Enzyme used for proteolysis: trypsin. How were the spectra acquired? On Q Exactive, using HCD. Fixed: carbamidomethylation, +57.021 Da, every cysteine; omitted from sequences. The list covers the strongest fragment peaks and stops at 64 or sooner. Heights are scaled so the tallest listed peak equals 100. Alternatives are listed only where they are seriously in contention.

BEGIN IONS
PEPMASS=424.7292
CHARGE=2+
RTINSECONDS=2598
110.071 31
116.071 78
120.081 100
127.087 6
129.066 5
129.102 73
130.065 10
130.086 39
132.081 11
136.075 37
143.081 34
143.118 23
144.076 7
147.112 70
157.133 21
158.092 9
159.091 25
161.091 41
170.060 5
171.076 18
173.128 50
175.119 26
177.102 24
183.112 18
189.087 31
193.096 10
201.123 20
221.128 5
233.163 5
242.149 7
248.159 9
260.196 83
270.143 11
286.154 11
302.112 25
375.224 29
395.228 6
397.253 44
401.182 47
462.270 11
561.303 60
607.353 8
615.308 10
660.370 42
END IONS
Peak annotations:
129.10 → y1-H2O
130.09 → y1-NH3
147.11 → y1
159.09 → imm(W)
161.09 → a2
171.08 → b2-H2O
189.09 → b2
260.20 → y2
270.14 → b3-H2O
375.22 → y3
401.18 → int. VWD
561.30 → y4
660.37 → y5
Matches: {"STVWDLK": "98%"}
Modifications: none
Calculated monoisotopic mass: 847.4440 Da
Precursor error: -0.1 ppm
Share of listed intensity explained: 46%
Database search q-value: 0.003
Order not fixed by the main ion series: S1-T2